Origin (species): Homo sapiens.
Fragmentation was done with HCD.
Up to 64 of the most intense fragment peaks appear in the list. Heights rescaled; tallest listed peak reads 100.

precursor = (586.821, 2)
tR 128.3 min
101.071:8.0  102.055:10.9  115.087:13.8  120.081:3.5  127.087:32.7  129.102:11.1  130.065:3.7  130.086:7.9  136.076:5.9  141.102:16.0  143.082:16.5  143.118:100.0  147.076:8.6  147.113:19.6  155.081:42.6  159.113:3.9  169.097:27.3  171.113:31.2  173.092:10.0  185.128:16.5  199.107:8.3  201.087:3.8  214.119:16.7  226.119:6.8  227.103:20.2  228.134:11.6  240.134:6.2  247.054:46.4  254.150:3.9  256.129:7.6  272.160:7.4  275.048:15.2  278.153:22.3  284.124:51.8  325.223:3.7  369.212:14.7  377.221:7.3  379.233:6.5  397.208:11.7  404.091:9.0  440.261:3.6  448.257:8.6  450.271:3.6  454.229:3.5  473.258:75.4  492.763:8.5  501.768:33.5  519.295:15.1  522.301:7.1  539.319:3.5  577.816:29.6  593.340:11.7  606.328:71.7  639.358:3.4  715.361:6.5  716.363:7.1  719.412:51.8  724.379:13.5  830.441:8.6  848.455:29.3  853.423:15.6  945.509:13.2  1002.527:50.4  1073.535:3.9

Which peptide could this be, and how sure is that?
GIGPEISAAVMK, 99%

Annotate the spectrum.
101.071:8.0[n/a]  102.055:10.9[Imm-E]  115.087:13.8[int. AA-CO]  120.081:3.5[n/a]  127.087:32.7[int. GP-CO]  129.102:11.1[y1-H2O]  130.065:3.7[n/a]  130.086:7.9[y1-NH3]  136.076:5.9[n/a]  141.102:16.0[n/a]  143.082:16.5[int. AA]  143.118:100.0[a2]  147.076:8.6[n/a]  147.113:19.6[y1]  155.081:42.6[int. GP]  159.113:3.9[n/a]  169.097:27.3[n/a]  171.113:31.2[b2]  173.092:10.0[n/a]  185.128:16.5[n/a]  199.107:8.3[int. PE-CO]  201.087:3.8[n/a]  214.119:16.7[n/a]  226.119:6.8[n/a]  227.103:20.2[int. PE]  228.134:11.6[b3]  240.134:6.2[n/a]  247.054:46.4[n/a]  254.150:3.9[int. ISA-H2O]  256.129:7.6[n/a]  272.160:7.4[int. ISA]  275.048:15.2[n/a]  278.153:22.3[y2]  284.124:51.8[int. GPE]  325.223:3.7[n/a]  369.212:14.7[n/a]  377.221:7.3[y3]  379.233:6.5[n/a]  397.208:11.7[int. IGPE]  404.091:9.0[n/a]  440.261:3.6[n/a]  448.257:8.6[y4]  450.271:3.6[n/a]  454.229:3.5[b5]  473.258:75.4[y9 2+]  492.763:8.5[y10-H2O 2+]  501.768:33.5[y10 2+]  519.295:15.1[y5]  522.301:7.1[n/a]  539.319:3.5[n/a]  577.816:29.6[precursor-H2O 2+]  593.340:11.7[n/a]  606.328:71.7[y6]  639.358:3.4[n/a]  715.361:6.5[n/a]  716.363:7.1[n/a]  719.412:51.8[y7]  724.379:13.5[n/a]  830.441:8.6[y8-H2O]  848.455:29.3[y8]  853.423:15.6[n/a]  945.509:13.2[y9]  1002.527:50.4[y10]  1073.535:3.9[n/a]

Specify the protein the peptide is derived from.
Isocitrate dehydrogenase [NAD] subunit alpha, mitochondrial (IDH3A, P50213), residues 41 to 52.

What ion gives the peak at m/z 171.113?
The m/z 171.113 peak is b2, meaning the first 2 residues (GI), charge 1+.